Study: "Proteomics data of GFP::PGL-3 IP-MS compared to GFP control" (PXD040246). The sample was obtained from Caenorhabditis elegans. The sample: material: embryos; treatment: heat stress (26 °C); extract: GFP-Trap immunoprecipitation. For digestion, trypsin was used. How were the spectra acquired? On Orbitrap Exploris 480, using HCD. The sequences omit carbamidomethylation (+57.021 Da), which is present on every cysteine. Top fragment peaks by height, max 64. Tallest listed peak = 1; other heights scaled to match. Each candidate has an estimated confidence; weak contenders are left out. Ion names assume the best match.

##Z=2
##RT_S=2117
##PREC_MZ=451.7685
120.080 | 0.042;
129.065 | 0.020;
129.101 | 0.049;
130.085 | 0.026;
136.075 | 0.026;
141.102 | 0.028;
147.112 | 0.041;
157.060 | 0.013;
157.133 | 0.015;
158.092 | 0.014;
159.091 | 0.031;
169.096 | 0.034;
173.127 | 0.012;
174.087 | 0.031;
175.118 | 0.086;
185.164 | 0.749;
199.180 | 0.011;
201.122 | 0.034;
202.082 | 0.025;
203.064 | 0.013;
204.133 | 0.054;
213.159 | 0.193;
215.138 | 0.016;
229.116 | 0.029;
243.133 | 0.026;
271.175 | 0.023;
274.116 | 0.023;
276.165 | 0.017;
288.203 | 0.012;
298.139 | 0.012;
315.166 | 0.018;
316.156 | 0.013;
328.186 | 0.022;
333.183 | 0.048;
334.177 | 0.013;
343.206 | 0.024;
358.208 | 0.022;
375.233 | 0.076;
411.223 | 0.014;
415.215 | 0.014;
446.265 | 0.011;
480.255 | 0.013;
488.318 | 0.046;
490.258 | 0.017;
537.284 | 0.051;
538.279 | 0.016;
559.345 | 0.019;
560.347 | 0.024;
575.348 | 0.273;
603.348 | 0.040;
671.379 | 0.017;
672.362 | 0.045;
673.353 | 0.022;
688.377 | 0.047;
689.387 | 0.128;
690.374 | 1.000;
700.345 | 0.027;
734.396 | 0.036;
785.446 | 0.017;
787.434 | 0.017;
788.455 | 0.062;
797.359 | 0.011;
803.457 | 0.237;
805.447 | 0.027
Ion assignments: 175.118: y1 +R | 288.203: y2 +L | 375.233: y3 +S | 488.318: y4 +L | 575.348: y5 +S | 690.374: y6 +D | 803.457: y7 +L | 213.159: b2 +VL | 328.186: b3 +D | 415.215: b4 +S | 158.092: y1-NH3 | 271.175: y2-NH3 | 358.208: y3-NH3 | 672.362: y6-H2O | 673.353: y6-NH3 | 785.446: y7-H2O | 185.164: a2 | 173.127: internal-SL-CO | 201.122: internal-SL | 203.064: internal-DS | 229.116: internal-LD
Candidate sequences:
1. VLDSLSLR	0.99
PTMs: none; Calculated mass: 901.5233 Da; Share of listed intensity explained: 70%; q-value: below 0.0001; Protein: Semaphorin-2A (mab-20, Q95XP4); Protein positions: 127-134; Organism: Caenorhabditis elegans; Measured neutral mass: 901.522 Da; Residues whose order the peaks leave open: none